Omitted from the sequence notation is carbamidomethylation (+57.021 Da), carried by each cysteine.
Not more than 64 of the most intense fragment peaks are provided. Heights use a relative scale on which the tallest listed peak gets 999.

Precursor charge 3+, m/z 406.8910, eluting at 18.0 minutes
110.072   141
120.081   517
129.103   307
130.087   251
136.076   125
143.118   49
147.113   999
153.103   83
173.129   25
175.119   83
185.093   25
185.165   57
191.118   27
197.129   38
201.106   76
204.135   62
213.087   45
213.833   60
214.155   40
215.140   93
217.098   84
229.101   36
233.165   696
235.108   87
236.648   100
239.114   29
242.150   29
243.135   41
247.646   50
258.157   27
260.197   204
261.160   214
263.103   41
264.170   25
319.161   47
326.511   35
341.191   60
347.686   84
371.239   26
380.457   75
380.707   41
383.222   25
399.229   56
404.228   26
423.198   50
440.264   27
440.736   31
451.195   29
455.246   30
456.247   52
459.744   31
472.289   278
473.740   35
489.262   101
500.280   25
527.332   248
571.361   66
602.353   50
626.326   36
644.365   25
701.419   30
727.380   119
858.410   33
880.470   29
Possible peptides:
1) AGLPDTHPLAAR, 0.90
Calculated monoisotopic mass: 1217.6517 Da
Precursor mass error: -0.4 ppm
Intensity explained: 12%
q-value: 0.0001
Protein match: Uridine 5'-monophosphate synthase (umps, B8JLL1)
Protein positions: 228-239
Measured neutral mass: 1217.651 Da
Assigned peaks: 110.072 is imm H, 175.119 is y1, 214.155 is a3, 242.150 is b3, 264.170 is y5 2+, 326.511 is y9 3+, 383.222 is y7 2+, 440.736 is y8 2+, 489.262 is y9 2+, 527.332 is y5, 880.470 is y8

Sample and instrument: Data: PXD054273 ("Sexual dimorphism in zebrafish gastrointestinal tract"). Sample from Danio rerio. Sample details: material: gastrointestinal tract. Proteins were subjected to digestion with trypsin. The instrument in this experiment was Q Exactive HF; ions were fragmented by HCD.